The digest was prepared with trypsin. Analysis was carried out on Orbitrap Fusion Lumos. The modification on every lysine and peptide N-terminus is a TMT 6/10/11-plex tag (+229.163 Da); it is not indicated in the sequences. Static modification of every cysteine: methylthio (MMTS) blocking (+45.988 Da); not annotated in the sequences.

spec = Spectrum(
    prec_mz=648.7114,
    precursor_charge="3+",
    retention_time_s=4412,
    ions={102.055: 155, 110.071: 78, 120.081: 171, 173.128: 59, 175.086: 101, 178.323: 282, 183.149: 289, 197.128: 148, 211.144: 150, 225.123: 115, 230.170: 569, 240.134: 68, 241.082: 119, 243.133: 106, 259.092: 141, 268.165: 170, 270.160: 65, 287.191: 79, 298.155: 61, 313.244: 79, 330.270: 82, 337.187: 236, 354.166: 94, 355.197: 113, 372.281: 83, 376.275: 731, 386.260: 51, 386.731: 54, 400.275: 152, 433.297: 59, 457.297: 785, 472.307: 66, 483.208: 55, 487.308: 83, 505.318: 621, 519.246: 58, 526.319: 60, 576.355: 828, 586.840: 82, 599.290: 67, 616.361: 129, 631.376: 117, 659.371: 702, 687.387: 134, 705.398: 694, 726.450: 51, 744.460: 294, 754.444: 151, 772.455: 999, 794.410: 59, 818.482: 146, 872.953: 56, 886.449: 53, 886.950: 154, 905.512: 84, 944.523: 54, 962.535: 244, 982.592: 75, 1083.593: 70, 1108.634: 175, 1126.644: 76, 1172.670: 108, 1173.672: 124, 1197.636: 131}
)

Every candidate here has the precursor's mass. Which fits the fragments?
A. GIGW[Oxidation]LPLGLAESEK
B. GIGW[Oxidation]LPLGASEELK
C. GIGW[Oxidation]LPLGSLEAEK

Option C: GIGW[Oxidation]LPLGSLEAEK.

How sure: probable, 90%
Peak assignments: 772.455 -> b5, 576.355 -> y3, 457.297 -> b3, 376.275 -> y1, 659.371 -> b4, 705.398 -> y4, 505.318 -> y2, 230.170 -> tag ion, 744.460 -> a5, 183.149 -> LP-CO internal, 962.535 -> y7, 1108.634 -> b9-H2O, 268.165 -> PLG internal, 102.055 -> E immonium, 400.275 -> b2, 754.444 -> b5-H2O, 211.144 -> LP internal, 818.482 -> y5, 687.387 -> y4-H2O, 1173.672 -> y9 iso1, 631.376 -> a4, 225.123 -> LE-H2O internal, 355.197 -> PLGS internal, 1172.670 -> y9, 243.133 -> LE internal, 905.512 -> y6, 372.281 -> a2, 487.308 -> y2-H2O, 586.840 -> y9^2, 287.191 -> b1, 1126.644 -> b9, 982.592 -> b7, 944.523 -> y7-H2O